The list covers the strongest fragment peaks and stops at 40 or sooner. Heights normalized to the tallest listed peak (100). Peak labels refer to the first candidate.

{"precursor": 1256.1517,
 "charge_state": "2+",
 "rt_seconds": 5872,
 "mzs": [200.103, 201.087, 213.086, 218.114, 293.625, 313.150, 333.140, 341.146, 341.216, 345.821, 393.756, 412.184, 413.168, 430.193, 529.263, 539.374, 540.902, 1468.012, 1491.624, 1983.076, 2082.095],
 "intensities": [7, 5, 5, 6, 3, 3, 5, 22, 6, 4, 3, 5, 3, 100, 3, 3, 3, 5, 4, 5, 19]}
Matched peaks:
218.114: y2
333.140: y3
430.193: y4
529.263: y5
341.216: b3
2082.095: b20
200.103: y2-18
201.087: y2-17
412.184: y4-18
413.168: y4-17
213.086: PD internal
341.146: PDQ internal
Proposed peptides:
#1 LLNIIDANAVLDKESSQSAVPDQA (60%)

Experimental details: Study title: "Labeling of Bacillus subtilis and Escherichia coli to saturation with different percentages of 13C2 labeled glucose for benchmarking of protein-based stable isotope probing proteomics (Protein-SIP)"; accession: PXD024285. Species in the dataset: Escherichia coli and Bacillus subtilis subsp. subtilis 6051-HGW. Experimental condition: strain: ATCC 6051; material: cells; medium: Bacillus minimal medium with glucose; treatment: glucose-2-13C labeling; dose: 0% 13C2 glucose (natural abundance). enzyme=trypsin. The fragmentation method was HCD, and the measurements were made on Q Exactive Plus.